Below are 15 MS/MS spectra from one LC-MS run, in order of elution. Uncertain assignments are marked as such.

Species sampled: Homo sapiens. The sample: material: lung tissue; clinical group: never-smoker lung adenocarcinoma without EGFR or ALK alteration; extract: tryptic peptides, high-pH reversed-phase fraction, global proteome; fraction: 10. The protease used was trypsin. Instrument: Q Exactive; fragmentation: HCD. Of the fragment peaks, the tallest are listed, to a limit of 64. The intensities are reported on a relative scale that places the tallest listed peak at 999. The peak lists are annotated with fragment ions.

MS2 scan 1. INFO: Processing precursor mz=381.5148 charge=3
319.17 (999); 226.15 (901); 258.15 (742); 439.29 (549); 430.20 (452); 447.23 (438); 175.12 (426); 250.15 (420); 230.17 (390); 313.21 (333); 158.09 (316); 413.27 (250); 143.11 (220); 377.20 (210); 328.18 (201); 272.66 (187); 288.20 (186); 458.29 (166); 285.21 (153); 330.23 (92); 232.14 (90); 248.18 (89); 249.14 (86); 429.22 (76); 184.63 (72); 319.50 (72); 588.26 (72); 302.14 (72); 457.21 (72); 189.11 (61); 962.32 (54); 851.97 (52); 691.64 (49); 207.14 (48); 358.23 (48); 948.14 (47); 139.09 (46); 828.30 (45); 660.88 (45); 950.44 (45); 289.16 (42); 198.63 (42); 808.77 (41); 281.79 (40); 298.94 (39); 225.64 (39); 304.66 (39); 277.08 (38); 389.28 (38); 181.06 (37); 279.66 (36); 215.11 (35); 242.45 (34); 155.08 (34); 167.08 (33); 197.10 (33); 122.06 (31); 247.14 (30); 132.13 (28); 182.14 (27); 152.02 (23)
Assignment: none found

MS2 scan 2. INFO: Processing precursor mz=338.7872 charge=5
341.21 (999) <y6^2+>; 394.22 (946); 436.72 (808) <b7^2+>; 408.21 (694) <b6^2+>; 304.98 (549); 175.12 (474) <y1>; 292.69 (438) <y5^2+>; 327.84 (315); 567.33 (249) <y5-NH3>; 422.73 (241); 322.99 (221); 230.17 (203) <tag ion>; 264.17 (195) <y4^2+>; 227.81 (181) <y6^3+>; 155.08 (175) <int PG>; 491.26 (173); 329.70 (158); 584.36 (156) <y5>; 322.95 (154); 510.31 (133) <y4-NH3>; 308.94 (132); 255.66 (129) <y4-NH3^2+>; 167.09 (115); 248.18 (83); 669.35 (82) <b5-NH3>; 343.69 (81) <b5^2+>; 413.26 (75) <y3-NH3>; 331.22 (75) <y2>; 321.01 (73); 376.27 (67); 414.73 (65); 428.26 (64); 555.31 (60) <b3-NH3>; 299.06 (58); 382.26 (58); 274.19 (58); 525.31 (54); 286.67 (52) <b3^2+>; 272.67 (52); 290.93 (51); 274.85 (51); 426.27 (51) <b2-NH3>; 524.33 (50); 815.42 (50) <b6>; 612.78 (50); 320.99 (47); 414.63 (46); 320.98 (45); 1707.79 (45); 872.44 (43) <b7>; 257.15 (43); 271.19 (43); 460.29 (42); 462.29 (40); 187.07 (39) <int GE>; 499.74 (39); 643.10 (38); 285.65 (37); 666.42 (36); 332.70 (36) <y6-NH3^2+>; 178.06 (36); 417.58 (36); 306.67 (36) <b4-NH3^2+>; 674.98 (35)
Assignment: [+229.1629]-RGEGGEGHPGPVRR
Est. probability: 0.98
Calculated monoisotopic mass: 1688.9022 Da | Source protein: Angiopoietin-1 receptor (TEK, Q02763)

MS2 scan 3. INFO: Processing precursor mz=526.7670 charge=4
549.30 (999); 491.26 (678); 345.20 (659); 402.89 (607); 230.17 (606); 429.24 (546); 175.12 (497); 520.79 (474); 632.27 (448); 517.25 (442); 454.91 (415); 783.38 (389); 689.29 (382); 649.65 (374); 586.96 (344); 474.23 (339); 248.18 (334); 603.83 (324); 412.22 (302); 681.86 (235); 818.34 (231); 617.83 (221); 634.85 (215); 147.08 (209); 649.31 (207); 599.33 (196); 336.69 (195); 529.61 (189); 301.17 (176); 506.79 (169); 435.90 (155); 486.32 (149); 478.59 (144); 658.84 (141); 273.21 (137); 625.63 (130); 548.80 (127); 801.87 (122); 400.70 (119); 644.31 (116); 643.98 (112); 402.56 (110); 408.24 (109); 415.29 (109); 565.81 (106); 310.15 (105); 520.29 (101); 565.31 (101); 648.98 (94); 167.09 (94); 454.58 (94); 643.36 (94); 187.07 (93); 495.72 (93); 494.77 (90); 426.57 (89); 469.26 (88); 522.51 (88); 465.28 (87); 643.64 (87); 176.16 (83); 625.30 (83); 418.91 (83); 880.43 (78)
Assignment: unknown

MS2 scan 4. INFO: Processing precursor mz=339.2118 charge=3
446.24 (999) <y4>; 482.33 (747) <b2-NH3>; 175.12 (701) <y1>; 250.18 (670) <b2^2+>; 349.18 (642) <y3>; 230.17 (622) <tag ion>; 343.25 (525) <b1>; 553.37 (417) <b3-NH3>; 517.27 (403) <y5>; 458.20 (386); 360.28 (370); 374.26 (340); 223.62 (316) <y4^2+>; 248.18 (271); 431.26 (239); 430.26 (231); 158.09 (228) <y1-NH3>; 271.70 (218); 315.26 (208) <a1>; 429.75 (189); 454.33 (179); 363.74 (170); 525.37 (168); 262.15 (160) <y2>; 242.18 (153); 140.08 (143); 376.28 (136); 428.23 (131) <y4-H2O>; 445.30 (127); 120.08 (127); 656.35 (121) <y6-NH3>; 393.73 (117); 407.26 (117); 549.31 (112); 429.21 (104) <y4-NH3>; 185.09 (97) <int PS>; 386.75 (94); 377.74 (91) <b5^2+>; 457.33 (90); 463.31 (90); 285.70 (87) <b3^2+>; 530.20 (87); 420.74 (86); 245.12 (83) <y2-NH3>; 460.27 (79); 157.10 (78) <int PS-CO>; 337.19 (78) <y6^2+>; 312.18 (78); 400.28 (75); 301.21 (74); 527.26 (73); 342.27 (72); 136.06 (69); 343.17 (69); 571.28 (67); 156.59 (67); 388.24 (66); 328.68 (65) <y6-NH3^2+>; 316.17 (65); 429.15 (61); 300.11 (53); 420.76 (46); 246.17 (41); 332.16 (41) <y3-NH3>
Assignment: [+229.1629]-LRAPSSR
Est. probability: 0.95
Calculated monoisotopic mass: 1014.6137 Da | Source protein: DNA-directed RNA polymerase II subunit GRINL1A, isoforms 4/5 (POLR2M, Q6EEV4)

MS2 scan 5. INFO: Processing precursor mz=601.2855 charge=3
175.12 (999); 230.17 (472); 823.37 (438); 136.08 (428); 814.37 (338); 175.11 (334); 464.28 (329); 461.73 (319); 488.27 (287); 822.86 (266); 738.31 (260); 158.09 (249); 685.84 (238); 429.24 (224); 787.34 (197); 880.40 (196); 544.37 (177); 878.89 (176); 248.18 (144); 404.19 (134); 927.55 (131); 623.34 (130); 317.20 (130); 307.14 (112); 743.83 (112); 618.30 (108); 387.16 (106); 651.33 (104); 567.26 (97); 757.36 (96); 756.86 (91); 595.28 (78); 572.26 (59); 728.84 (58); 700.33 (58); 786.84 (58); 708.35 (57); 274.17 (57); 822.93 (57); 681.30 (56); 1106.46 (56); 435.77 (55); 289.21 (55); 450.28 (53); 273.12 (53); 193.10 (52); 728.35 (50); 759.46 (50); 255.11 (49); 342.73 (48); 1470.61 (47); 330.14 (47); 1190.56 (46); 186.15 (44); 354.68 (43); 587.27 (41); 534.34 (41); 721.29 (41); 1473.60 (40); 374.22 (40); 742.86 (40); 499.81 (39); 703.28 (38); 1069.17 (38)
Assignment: unidentified

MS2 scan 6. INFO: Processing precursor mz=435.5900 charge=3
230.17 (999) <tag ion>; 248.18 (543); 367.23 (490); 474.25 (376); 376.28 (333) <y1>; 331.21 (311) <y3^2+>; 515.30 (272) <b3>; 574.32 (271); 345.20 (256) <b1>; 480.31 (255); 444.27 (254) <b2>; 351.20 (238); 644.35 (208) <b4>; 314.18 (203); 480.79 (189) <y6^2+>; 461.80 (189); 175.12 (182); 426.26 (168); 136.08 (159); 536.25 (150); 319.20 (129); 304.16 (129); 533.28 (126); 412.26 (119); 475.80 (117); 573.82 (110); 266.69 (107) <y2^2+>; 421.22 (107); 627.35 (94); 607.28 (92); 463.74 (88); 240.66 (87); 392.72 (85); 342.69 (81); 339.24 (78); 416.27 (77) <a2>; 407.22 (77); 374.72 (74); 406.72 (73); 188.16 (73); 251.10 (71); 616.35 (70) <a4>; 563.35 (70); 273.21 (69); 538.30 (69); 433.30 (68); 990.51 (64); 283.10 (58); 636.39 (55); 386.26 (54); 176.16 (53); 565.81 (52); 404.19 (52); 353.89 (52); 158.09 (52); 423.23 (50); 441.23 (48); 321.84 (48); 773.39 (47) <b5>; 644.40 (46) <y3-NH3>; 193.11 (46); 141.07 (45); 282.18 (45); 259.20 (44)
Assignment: [+229.1629]-DVAEERK[+229.1629]
Est. probability: 0.90
Calculated monoisotopic mass: 1303.7502 Da | Source protein: Spectrin beta chain, erythrocytic (SPTB, P11277)

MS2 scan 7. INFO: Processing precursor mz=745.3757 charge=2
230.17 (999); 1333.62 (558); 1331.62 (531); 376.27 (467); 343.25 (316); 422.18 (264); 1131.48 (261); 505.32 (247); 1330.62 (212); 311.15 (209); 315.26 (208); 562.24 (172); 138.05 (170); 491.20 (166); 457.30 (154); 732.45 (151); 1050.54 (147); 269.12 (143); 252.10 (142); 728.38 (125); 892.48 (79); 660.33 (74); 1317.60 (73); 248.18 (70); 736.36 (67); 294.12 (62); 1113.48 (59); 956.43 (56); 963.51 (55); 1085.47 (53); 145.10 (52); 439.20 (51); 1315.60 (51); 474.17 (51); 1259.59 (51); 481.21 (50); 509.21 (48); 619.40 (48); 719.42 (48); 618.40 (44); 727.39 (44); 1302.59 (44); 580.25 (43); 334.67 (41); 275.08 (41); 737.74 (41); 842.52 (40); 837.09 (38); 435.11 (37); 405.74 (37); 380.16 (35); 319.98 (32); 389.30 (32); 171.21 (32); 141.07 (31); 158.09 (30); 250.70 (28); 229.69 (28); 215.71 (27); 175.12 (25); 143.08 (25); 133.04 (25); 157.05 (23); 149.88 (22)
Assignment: no confident match

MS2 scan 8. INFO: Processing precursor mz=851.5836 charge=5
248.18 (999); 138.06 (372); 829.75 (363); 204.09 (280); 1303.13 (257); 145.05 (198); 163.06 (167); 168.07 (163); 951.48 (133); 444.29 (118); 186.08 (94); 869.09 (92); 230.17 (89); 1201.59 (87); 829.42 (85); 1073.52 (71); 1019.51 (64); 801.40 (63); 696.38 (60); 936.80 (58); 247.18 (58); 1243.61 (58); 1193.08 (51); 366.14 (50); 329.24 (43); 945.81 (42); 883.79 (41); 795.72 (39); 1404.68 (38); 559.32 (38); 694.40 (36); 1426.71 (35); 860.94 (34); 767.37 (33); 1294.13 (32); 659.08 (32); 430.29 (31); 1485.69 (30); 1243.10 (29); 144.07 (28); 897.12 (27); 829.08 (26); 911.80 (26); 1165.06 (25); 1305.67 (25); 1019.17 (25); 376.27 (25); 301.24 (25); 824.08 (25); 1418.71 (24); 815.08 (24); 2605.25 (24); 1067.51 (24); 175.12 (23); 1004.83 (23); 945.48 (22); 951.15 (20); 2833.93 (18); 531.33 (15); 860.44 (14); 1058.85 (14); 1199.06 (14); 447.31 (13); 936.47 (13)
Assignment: none found

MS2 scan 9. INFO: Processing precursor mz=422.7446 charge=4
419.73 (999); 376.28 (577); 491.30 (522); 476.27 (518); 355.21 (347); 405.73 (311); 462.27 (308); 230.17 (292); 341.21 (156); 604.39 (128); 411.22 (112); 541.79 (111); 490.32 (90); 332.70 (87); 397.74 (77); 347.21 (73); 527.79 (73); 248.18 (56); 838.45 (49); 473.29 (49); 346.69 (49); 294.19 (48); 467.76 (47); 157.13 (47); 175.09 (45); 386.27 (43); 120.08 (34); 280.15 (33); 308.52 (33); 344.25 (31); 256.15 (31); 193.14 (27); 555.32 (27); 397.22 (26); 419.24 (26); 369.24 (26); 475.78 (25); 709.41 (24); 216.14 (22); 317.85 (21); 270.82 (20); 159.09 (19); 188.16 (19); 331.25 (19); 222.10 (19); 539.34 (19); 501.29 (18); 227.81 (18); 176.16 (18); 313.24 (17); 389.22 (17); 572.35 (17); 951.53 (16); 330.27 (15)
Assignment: no reliable match

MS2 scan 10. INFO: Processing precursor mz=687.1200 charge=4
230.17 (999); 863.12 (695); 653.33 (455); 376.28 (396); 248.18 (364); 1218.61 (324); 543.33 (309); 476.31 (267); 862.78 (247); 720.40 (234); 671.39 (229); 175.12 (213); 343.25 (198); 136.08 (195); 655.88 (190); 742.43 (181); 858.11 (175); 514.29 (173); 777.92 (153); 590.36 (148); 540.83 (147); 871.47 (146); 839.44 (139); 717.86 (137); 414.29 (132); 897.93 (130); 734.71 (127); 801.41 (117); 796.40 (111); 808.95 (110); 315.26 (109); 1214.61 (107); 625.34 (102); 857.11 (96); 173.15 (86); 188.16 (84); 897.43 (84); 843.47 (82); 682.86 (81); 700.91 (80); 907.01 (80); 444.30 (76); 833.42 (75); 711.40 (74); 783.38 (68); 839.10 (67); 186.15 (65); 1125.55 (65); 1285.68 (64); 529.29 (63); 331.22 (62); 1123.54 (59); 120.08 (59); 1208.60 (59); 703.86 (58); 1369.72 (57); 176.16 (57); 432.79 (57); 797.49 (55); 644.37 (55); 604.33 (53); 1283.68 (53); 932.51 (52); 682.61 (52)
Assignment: unidentified

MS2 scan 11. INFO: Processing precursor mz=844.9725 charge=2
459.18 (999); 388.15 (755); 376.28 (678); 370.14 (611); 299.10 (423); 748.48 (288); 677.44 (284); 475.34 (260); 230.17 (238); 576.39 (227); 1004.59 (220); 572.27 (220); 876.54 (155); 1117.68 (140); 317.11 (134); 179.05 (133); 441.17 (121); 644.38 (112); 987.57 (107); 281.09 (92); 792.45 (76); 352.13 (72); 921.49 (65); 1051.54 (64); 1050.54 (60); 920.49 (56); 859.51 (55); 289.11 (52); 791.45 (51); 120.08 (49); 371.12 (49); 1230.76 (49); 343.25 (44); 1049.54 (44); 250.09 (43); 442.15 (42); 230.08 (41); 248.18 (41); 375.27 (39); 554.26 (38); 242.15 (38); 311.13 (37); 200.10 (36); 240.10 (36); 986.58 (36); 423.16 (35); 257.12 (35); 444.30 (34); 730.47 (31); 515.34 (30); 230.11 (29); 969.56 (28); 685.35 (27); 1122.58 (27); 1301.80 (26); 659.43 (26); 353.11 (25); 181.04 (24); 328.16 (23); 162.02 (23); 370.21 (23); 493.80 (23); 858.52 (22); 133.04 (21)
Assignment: none found

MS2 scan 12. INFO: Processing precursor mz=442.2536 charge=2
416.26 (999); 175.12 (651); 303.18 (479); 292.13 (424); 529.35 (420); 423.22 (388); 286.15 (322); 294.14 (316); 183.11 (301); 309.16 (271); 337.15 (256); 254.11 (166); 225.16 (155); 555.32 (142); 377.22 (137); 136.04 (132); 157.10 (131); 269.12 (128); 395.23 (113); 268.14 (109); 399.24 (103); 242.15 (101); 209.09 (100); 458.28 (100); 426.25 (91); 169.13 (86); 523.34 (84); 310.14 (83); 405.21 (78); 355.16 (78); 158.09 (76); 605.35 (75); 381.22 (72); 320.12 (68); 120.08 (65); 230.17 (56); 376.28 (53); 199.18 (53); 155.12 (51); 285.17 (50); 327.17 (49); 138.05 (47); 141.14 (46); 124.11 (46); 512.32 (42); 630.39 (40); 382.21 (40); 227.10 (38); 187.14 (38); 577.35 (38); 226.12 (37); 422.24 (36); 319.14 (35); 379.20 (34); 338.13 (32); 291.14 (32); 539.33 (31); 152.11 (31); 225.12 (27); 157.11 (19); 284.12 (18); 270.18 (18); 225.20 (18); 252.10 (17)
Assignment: no peptide assigned

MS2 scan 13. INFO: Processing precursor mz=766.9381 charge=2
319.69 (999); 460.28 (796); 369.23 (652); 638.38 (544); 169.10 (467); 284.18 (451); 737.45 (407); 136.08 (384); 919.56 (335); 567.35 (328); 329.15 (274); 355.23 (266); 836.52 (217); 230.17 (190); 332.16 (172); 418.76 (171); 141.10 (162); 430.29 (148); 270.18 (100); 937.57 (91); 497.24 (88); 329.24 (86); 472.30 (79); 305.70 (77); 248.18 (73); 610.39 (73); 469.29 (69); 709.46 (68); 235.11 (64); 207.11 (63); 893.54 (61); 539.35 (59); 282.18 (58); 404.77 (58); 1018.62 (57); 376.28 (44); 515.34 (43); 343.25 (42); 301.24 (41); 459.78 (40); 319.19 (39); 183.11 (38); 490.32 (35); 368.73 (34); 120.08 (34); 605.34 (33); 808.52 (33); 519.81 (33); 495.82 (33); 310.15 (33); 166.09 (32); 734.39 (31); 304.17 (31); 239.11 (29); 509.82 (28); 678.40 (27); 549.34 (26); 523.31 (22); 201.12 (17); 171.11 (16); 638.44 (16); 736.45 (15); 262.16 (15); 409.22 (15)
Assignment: no peptide assigned

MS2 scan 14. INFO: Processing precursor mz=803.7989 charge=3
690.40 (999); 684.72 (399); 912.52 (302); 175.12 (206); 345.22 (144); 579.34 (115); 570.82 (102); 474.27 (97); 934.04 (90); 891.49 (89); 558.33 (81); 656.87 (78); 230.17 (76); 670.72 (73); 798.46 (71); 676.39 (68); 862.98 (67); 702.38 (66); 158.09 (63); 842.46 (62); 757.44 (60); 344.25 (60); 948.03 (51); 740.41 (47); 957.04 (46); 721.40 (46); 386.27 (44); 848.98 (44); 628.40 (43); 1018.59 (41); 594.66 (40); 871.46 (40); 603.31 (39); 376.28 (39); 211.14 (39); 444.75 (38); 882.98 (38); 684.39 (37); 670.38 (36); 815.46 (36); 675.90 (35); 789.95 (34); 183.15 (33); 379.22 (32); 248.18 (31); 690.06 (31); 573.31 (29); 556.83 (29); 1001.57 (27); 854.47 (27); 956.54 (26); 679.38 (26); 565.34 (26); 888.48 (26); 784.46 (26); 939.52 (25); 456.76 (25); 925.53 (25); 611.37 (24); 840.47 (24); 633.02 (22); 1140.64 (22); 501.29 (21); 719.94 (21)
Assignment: no reliable match

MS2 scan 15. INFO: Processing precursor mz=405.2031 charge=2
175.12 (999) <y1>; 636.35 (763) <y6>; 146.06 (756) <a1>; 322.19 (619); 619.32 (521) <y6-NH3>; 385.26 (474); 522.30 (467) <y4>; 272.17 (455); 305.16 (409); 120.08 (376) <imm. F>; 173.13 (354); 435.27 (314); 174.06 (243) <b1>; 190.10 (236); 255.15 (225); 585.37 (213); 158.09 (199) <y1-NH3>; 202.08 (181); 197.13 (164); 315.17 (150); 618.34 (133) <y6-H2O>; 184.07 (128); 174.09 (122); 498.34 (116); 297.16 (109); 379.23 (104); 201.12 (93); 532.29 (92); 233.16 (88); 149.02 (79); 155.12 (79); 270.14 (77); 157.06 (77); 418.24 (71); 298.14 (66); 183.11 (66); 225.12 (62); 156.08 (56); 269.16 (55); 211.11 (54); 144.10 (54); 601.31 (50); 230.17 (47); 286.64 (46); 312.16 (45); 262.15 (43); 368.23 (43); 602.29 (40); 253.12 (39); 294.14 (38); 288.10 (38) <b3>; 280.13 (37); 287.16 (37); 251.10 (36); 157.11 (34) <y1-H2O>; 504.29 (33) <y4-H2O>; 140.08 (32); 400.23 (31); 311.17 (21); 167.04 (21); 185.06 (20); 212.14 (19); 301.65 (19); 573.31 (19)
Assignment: [+42.0106]-MGGLFSR
Est. probability: 0.25
Could also be: other (confidence 0.75)